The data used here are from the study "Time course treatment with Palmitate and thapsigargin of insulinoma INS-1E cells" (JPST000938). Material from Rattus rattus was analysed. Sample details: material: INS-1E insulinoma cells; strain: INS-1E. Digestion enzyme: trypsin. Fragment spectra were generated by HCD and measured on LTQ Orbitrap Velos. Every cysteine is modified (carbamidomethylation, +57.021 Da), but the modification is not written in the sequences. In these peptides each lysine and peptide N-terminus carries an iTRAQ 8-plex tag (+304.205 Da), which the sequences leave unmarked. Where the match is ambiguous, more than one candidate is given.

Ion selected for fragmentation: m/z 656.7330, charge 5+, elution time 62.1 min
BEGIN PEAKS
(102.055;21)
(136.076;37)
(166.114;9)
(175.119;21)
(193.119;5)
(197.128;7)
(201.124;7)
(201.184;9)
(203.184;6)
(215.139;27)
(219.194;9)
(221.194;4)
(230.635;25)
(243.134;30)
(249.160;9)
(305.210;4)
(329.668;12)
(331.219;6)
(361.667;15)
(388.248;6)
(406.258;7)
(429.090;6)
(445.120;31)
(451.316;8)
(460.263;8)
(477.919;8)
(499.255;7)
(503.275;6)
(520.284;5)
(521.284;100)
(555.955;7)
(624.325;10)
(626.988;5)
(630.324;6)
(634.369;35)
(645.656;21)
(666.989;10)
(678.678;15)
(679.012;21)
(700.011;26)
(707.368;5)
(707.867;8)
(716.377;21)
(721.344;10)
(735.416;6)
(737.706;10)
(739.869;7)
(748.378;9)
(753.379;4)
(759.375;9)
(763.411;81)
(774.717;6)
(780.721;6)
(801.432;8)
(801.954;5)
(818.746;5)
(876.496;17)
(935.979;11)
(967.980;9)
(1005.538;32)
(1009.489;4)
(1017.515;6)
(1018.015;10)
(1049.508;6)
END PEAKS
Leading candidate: TDIELEIYGM[Oxidation]EGIPEKDM[Oxidation]DERR [99%]
Modifications: oxidation on M10 and oxidation on M18; Elemental formula: C125[13C]14H227N35[15N]2O49S2; Theoretical neutral mass: 3278.6260 Da; Error: +0.8 ppm; Cleavages seen: 14 of 21; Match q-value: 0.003; Protein match: RCG33491, isoform CRA_a (Zfp207, A6HHB3); Residues: 73-94; Observed mass: 3278.629 Da; Order not shown by the fragments: G9-E11, G12-I13, P14-D17, M18-D19
Fragment ions: 102.055 [immonium E], 136.076 [immonium Y], 166.114 [y2(2+)], 175.119 [y1], 215.139 [int(IE-CO)], 230.635 [y3(2+)], 243.134 [int(IE)], 305.210 [cleaved tag], 329.668 [y5-CH4SO(2+)], 331.219 [y2], 361.667 [y5(2+)], 406.258 [b1], 460.263 [y3], 499.255 [y9(3+)], 503.275 [b2-H2O], 521.284 [b2], 555.955 [y11(3+)], 634.369 [b3], 666.989 [y14(3+)], 716.377 [y9-CH4SO(2+)], 721.344 [y15(3+)], 735.416 [a4], 739.869 [y9-NH3(2+)], 748.378 [y9(2+)], 763.411 [b4], 876.496 [b5], 1005.538 [b6]